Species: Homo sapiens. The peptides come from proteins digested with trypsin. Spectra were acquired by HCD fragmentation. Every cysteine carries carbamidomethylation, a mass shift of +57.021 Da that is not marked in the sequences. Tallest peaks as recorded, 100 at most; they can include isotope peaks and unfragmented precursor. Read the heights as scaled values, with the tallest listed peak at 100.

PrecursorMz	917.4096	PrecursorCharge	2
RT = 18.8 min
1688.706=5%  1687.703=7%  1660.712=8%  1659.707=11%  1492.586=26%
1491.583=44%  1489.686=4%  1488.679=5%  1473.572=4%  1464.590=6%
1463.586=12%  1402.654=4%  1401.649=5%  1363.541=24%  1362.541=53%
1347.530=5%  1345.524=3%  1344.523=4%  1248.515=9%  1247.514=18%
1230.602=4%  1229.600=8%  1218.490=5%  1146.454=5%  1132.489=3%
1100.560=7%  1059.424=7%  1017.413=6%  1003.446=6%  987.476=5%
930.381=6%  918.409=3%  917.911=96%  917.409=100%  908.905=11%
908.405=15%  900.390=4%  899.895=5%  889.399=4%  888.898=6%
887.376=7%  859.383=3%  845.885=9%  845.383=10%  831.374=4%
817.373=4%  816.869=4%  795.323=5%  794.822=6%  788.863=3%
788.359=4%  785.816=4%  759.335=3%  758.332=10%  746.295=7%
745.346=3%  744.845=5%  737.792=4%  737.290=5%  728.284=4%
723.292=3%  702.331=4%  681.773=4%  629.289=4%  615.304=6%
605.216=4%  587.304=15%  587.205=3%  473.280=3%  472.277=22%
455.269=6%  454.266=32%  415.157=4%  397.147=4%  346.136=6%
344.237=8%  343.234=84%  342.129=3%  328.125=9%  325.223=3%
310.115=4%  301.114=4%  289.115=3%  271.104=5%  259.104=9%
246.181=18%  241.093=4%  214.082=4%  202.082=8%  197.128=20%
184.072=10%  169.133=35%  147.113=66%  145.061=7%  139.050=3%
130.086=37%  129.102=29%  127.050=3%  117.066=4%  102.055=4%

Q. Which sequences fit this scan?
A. GSGGSSGDELREDDEPVK, probability 99%

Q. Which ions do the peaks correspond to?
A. [(917.409, "p(2+)"), (917.911, "p(2+)+i"), (343.234, "y3"), (147.113, "y1"), (1362.541, "b14"), (1491.583, "b15"), (130.086, "y1-NH3"), (169.133, "int(PV-CO)"), (454.266, "y4-H2O"), (129.102, "y1-H2O"), (1492.586, "b15+i"), (1363.541, "b14+i"), (472.277, "y4"), (197.128, "int(PV)"), (1247.514, "b13"), (246.181, "y2"), (587.304, "y5"), (908.405, "p-H2O(2+)"), (1463.586, "a15"), (1659.707, "a17"), (908.905, "p-H2O(2+)+i"), (184.072, "b3-H2O"), (845.383, "y16(2+)"), (1248.515, "b13+i"), (845.885, "y16(2+)+i"), (328.125, "b5-H2O"), (259.104, "b4"), (1660.712, "a17+i"), (1229.600, "y10"), (202.082, "b3"), (344.237, "y3+i"), (145.061, "b2"), (1687.703, "b17"), (746.295, "b15(2+)"), (1100.560, "y9"), (794.822, "b16(2+)"), (615.304, "y10(2+)"), (1464.590, "a15+i"), (888.898, "y17(2+)"), (455.269, "y4-H2O+i"), (346.136, "b5"), (1003.446, "b11"), (1488.679, "y13"), (795.323, "b16(2+)+i"), (1688.706, "b17+i"), (744.845, "y13(2+)"), (1401.649, "y12"), (987.476, "y8"), (737.290, "b15-H2O(2+)"), (889.399, "y17(2+)+i"), (415.157, "b6-H2O"), (785.816, "b16-H2O(2+)"), (117.066, "a2"), (1402.654, "y12+i"), (702.331, "y6"), (817.373, "y15(2+)+i"), (1230.602, "y10+i"), (681.773, "b14(2+)"), (788.359, "y14(2+)"), (816.869, "y15(2+)"), (1473.572, "b15-H2O"), (241.093, "b4-H2O"), (605.216, "b8"), (831.374, "y7"), (737.792, "b15-H2O(2+)+i"), (102.055, "imm(E)"), (1489.686, "y13+i"), (1344.523, "b14-H2O"), (325.223, "y3-H2O"), (342.129, "int(DEP)"), (918.409, "p(2+)+2i"), (289.115, "int(SGGS)"), (127.050, "b2-H2O"), (745.346, "y13(2+)+i"), (788.863, "y14(2+)+i"), (473.280, "y4+i"), (1345.524, "b14-H2O+i"), (587.205, "b8-H2O"), (1132.489, "b12")]

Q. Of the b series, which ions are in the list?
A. b2, b3, b4, b5, b8, b11, b12, b13, b14, b15, b16 and b17.

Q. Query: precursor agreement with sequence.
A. The calculated m/z is 917.4085, so the error is +1.2 ppm.

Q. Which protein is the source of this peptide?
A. Hepatoma-derived growth factor-related protein 2 (HDGFL2, Q7Z4V5), residues 365 to 382.

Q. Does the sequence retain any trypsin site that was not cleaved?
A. After R11; 1 in total.